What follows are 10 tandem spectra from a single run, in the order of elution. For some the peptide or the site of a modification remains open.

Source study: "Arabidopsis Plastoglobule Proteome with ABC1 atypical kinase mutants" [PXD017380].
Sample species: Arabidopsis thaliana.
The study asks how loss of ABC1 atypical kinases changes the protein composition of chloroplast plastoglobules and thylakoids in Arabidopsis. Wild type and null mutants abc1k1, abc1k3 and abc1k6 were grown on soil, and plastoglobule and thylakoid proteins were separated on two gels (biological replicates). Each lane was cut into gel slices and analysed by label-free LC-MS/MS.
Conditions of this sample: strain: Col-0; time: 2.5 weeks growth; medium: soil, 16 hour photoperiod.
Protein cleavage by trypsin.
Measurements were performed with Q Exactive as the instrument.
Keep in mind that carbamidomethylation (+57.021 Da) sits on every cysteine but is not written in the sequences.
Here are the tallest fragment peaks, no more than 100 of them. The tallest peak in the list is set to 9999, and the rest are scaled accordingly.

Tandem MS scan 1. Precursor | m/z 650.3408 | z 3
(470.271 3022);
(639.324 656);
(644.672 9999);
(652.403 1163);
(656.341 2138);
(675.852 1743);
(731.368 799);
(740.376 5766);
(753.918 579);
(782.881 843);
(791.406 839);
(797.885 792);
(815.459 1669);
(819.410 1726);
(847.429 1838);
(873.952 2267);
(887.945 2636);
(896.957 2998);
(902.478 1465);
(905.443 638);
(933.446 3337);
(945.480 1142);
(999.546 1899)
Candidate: RVVDEGYNPSYGARPLR
Chance of being right: 0.99
Molecular formula: C85H133N27O26
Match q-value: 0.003
Termini: one end was not made by the enzyme
Order not shown by the fragments: P9-R14, P15-L16
Marked peaks: b(4) = 470.271 | p-NH3^3+ = 644.672 | b(6) = 656.341 | y(12)^2+ = 675.852 | y(13)-H2O^2+ = 731.368 | y(13)^2+ = 740.376 | b(14)^2+ = 782.881 | a(7) = 791.406 | y(14)^2+ = 797.885 | y(7)-NH3 = 815.459 | b(7) = 819.410 | y(15)^2+ = 847.429 | b(16)^2+ = 887.945 | y(16)^2+ = 896.957 | y(8)-NH3 = 902.478 | b(8) = 933.446 | y(9)-NH3 = 999.546

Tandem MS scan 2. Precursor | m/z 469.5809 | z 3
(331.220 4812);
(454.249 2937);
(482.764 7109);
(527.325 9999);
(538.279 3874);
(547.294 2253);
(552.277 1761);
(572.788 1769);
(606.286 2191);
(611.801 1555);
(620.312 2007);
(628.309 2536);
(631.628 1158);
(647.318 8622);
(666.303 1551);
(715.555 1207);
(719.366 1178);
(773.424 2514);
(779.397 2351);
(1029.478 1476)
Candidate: LAEEGKLDPVVGR plus an aluminium ion in place of three protons (+23.958 Da), site not determined
Chance of being right: 0.90
Marked peaks: y(8)^2+ = 454.249 | y(9)^2+ = 482.764 | y(5) = 527.325 | y(10)-H2O^2+ = 538.279 | y(10)^2+ = 547.294 | y(11)^2+ = 611.801 | y(12)^2+ = 647.318 | y(6) = 666.303 | y(7) = 779.397

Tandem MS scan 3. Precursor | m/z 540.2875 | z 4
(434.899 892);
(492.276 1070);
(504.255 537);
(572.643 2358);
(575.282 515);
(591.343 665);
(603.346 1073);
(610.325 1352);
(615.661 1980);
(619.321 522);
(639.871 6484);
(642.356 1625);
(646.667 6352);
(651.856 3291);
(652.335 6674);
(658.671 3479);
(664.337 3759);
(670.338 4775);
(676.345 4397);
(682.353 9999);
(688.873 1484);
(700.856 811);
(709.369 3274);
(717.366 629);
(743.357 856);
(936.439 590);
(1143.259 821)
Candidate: LAEEGKLDPVVGRQPQIER + an aluminium ion in place of three protons (+23.958 Da) (site open)
Chance of being right: 0.90
Marked peaks: y(8)^2+ = 492.276 | y(15)^3+ = 572.643 | y(10)^2+ = 591.343 | b(6)-H2O = 610.325 | y(16)^3+ = 615.661 | y(11)^2+ = 639.871 | y(5) = 642.356 | y(17)^3+ = 658.671 | y(18)^3+ = 682.353 | y(12)-NH3^2+ = 700.856 | y(12)^2+ = 709.369

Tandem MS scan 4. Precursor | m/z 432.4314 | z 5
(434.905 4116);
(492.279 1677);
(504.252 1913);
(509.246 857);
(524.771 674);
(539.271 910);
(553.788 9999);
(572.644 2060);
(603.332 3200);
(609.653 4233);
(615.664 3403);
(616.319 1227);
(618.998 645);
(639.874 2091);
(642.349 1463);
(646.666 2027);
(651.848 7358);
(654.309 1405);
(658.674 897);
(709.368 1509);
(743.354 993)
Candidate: no peptide assigned

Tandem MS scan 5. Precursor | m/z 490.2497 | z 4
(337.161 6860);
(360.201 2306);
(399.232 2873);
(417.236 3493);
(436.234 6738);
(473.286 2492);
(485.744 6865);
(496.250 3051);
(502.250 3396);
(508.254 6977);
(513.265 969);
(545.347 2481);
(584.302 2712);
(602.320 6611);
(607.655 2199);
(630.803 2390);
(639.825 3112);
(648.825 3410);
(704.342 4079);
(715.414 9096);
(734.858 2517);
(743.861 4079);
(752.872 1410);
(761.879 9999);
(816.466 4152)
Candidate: HAQVPEEARELEKELR with an aluminium ion in place of three protons (+23.958 Da); the site is not settled
Chance of being right: 0.40
Marked peaks: b(3) = 337.161 | y(3)-H2O = 399.232 | b(4) = 436.234 | p-H2O^4+ = 485.744 | y(12)^3+ = 508.254 | y(4) = 545.347 | y(9)^2+ = 584.302 | y(10)-H2O^2+ = 639.825 | y(10)^2+ = 648.825 | y(11)-H2O^2+ = 704.342 | y(12)-H2O^2+ = 752.872 | y(12)^2+ = 761.879

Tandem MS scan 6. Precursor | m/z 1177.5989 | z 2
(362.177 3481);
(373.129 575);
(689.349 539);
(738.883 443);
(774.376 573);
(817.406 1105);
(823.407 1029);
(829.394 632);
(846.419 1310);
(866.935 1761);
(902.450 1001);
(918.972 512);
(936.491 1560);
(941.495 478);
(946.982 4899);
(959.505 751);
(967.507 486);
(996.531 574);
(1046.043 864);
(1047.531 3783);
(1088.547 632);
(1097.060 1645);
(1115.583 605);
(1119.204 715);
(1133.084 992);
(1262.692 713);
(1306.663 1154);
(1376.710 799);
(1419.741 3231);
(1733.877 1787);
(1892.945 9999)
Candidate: FDVVPQHIQNQLSSKDQEVAA with an M+1 precursor
Chance of being right: 0.90
Molecular formula: C102H161N29O35
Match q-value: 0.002
Order not shown by the fragments: F1-D2, P5-H7, Q9-Q11, S13-D16, Q17-V19
Marked peaks: b(3) = 362.177 | b(7) = 823.407 | y(8)-H2O = 829.394 | b(16)^2+ = 918.972 | b(8) = 936.491 | y(17)^2+ = 946.982 | y(19)^2+ = 1046.043 | y(10) = 1047.531 | b(19)-NH3^2+ = 1088.547 | b(19)^2+ = 1097.060 | b(11) = 1306.663 | b(12) = 1419.741 | y(17) = 1892.945

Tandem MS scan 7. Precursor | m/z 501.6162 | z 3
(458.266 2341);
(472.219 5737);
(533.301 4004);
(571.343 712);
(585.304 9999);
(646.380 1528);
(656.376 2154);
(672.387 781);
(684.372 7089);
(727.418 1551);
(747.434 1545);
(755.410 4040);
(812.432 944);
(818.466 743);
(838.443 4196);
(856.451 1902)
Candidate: AREDLVATLSEKLG with an M+1 precursor
Chance of being right: 0.90
Molecular formula: C64H112N18O23
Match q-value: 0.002
Order not shown by the fragments: A1-D4, S10-G14
Marked peaks: int. LSEK = 458.266 | b(4) = 472.219 | y(5) = 533.301 | b(5) = 585.304 | y(6) = 646.380 | a(6) = 656.376 | b(6) = 684.372 | a(7) = 727.418 | y(7) = 747.434 | b(7) = 755.410 | y(8) = 818.466 | b(8)-H2O = 838.443 | b(8) = 856.451

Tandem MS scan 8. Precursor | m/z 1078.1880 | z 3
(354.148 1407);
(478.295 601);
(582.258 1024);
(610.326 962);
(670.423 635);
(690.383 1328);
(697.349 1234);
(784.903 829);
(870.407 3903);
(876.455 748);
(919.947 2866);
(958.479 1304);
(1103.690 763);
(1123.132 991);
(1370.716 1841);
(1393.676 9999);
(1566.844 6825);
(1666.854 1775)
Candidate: SHELDLKNESDIDKDVPTGFDGEPDFLAK with an M+1 precursor
Chance of being right: 0.60
Marked peaks: b(3) = 354.148 | y(4) = 478.295 | b(5) = 582.258 | y(6) = 690.383 | y(13)^2+ = 697.349 | b(15)^2+ = 870.407 | y(8) = 876.455 | b(16)^2+ = 919.947 | y(13) = 1393.676

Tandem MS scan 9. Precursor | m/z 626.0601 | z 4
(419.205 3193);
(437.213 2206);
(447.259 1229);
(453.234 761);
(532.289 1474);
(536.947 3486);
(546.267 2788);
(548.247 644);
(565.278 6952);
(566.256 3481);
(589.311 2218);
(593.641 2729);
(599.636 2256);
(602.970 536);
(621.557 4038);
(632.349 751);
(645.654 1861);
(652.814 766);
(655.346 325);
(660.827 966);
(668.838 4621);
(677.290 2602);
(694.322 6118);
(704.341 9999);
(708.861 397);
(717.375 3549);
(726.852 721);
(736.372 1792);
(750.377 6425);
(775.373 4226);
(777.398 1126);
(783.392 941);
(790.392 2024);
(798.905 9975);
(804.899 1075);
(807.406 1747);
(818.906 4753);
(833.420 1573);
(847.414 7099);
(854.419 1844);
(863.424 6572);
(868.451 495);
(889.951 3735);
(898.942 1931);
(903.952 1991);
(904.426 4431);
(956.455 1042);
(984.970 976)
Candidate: RFDLGDAEYLRYHGLQEFDR with an M+1 precursor
Chance of being right: 0.99
Molecular formula: C112H162N32O34
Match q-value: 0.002
Order not shown by the fragments: R1-D3, F18-R20
Marked peaks: b(3) = 419.205 | y(3) = 437.213 | b(4) = 532.289 | b(13)^3+ = 546.267 | y(4)-H2O = 548.247 | b(14)^3+ = 565.278 | y(4) = 566.256 | b(5) = 589.311 | y(14)^3+ = 599.636 | b(15)^3+ = 602.970 | p-NH3^4+ = 621.557 | b(16)^3+ = 645.654 | y(10)^2+ = 660.827 | b(11)^2+ = 668.838 | y(5)-NH3 = 677.290 | y(5) = 694.322 | b(6) = 704.341 | y(11)-NH3^2+ = 708.861 | y(11)^2+ = 717.375 | b(12)^2+ = 750.377 | b(7) = 775.373 | y(12)-NH3^2+ = 790.392 | y(12)^2+ = 798.905 | y(6) = 807.406 | b(13)^2+ = 818.906 | b(14)^2+ = 847.414 | y(13)-H2O^2+ = 854.419 | y(13)^2+ = 863.424 | y(14)-H2O^2+ = 889.951 | y(14)^2+ = 898.942 | b(15)^2+ = 903.952 | b(8) = 904.426 | y(15)^2+ = 956.455 | y(16)^2+ = 984.970

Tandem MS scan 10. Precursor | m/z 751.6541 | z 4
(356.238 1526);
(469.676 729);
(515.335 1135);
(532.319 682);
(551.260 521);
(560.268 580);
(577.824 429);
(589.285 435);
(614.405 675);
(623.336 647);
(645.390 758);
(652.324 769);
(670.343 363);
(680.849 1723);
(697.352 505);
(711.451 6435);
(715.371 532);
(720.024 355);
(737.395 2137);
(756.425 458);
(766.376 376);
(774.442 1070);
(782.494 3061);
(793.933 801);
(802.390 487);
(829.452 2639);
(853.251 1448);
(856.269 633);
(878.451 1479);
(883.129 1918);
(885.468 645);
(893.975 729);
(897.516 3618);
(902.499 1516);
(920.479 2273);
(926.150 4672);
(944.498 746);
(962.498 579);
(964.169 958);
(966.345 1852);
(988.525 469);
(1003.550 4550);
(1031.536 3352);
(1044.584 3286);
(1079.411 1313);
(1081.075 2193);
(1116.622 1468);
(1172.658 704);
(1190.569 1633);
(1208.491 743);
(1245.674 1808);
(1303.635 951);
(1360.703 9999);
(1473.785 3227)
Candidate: LLETEQKVSSTEALIDELTQELEQKK with an M+1 precursor
Chance of being right: 0.99
Molecular formula: C129H220N32O49
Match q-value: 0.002
Order not shown by the fragments: T4-K7, E23-K26
Marked peaks: y(4) = 532.319 | y(10)^2+ = 623.336 | y(5) = 645.390 | y(11)^2+ = 680.849 | b(6)-NH3 = 697.352 | y(12)^2+ = 737.395 | y(6)-H2O = 756.425 | y(6) = 774.442 | y(13)^2+ = 793.933 | y(14)^2+ = 829.452 | y(23)^3+ = 883.129 | y(7)-NH3 = 885.468 | y(15)^2+ = 893.975 | y(7) = 902.499 | y(24)^3+ = 926.150 | y(16)^2+ = 944.498 | y(8) = 1003.550 | y(18)^2+ = 1031.536 | y(19)^2+ = 1081.075 | y(9) = 1116.622 | y(10) = 1245.674 | y(11) = 1360.703 | y(12) = 1473.785